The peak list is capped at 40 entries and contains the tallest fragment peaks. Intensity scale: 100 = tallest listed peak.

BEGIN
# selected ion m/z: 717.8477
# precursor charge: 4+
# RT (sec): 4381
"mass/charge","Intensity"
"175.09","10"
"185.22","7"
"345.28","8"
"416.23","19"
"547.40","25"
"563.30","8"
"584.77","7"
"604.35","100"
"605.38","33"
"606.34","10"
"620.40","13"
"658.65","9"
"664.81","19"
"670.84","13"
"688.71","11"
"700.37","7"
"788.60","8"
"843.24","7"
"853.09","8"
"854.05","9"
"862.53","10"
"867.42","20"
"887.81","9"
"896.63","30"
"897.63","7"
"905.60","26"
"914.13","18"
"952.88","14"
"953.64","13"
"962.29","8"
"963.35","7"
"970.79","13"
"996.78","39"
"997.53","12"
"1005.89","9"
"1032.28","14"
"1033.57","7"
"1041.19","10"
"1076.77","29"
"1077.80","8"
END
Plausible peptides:
1. RSESEYDPFGAAHSSTSISAALGMAVAR, probability 99%
Chemical formula: C121H190N36O43S | Explained intensity: 70% | Bond coverage: 12 of 27 | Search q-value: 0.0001 | Protein: 1-deoxy-D-xylulose-5-phosphate synthase (dxs, A0A2N9ATQ0)
Annotation: y1 (175.09), y4 (416.23), y5 (547.40), b10(2+) (584.77), y6 (604.35), y6 isotope (605.38), b11(2+) (620.40), b19(3+) (670.84), y7-17 (700.37), y8 (788.60), b16-18(2+) (853.09), b7 (867.42), b17-18(2+) (896.63), b17(2+) (905.60), y20(2+) or b18-18(2+) (952.88), b18(2+) (962.29), b19-18(2+) (996.78), b19(2+) (1005.89), b20-18(2+) (1032.28), b20(2+) (1041.19), b21(2+) (1076.77)

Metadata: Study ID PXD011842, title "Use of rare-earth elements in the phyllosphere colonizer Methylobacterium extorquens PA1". The sample originates from Methylorubrum extorquens PA1. Experimental condition: strain: PA1; material: bacterial cells. Proteins were cut into peptides with trypsin. Run on Orbitrap Fusion, fragmented with HCD. MS2 resolution: low (0.5 m/z tolerance).